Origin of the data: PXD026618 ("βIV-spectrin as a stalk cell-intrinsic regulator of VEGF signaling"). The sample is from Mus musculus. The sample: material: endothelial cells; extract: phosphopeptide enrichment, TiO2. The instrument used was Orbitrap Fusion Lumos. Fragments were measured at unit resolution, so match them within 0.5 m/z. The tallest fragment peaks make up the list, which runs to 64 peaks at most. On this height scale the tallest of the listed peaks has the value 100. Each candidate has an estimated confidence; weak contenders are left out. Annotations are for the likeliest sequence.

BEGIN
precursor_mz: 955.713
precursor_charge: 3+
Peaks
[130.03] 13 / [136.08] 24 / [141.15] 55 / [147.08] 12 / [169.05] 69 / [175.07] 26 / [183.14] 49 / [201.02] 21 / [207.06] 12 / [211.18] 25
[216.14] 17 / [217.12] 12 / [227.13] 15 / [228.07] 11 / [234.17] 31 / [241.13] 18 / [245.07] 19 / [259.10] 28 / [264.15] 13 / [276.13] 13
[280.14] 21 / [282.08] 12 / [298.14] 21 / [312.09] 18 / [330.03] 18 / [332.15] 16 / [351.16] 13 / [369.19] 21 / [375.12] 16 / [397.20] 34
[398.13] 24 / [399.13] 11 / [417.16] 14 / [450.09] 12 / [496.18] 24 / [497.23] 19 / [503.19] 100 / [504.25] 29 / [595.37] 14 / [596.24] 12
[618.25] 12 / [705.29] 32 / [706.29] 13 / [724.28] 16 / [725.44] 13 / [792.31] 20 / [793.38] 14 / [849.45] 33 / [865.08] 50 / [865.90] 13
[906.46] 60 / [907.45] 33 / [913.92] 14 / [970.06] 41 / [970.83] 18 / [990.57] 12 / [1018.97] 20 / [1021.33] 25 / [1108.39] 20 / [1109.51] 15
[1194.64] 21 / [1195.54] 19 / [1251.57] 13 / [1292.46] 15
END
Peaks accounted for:
141.15,a2
169.05,b2
175.07,y1
259.10,y2-NH3
264.15,b3-H2O
276.13,y2
282.08,b3
351.16,b4-H2O
369.19,b4
375.12,y3
503.19,y5
504.25,y5 isotope
618.25,y6
705.29,y7
706.29,y7 isotope
792.31,y8
849.45,y9
906.46,y10
907.45,y10 isotope
913.92,y18-H3PO4++ or b16-H2O++
1021.33,y11
1108.39,y12
1109.51,y12 isotope
1292.46,y24++ or y14-H3PO4
Interpretation: APLSFTNPLHS[Phospho]DDS[Phospho]DSDGGSSDGAVTR
How sure: unlikely
Could also be: APLS[Phospho]FT[Phospho]NPLHSDDSDSDGGSSDGAVTR - unlikely; APLS[Phospho]FTNPLHS[Phospho]DDSDSDGGSSDGAVTR - unlikely; APLS[Phospho]FTNPLHSDDS[Phospho]DSDGGSSDGAVTR - unlikely
Positional isomers that this scan does not fully resolve.